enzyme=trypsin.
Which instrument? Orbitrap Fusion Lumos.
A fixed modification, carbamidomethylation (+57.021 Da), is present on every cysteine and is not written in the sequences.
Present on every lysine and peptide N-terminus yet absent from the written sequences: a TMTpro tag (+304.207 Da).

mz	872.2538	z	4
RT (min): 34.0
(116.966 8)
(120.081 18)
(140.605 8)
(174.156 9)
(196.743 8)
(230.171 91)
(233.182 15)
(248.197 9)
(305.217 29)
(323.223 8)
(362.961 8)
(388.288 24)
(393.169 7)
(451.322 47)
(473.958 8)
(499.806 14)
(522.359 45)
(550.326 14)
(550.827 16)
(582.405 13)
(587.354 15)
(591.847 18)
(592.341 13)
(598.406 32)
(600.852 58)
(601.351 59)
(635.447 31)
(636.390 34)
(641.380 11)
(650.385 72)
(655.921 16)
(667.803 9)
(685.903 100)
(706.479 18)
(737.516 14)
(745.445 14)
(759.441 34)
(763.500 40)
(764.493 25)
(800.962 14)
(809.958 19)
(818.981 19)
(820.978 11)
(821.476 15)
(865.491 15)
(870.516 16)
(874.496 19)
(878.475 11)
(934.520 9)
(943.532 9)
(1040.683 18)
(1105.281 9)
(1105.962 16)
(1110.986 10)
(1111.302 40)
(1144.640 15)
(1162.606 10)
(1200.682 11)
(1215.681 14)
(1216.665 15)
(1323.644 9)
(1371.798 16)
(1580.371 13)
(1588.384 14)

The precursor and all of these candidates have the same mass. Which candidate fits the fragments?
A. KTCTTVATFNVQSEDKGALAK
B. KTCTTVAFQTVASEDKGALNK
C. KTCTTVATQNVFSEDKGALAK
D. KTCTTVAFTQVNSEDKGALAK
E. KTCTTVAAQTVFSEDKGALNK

D, KTCTTVAFTQVNSEDKGALAK.

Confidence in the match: 99%
Peak assignments: 120.081 imm. F, 305.217 whole tag, 451.322 y1, 499.806 b3^2, 522.359 y2, 550.326 b4^2, 550.827 b4^2 M+1, 591.847 b5-H2O^2, 592.341 b5-NH3^2, 598.406 y6^2, 600.852 b5^2, 601.351 b5^2 M+1, 635.447 y3, 641.380 b6-H2O^2, 650.385 b6^2, 655.921 y7^2, 685.903 b7^2, 706.479 y4, 737.516 b1, 759.441 b8^2, 763.500 y5, 800.962 b9-H2O^2, 809.958 b9^2, 820.978 y10^2, 821.476 y10^2 M+1, 870.516 y11^2, 1200.682 b5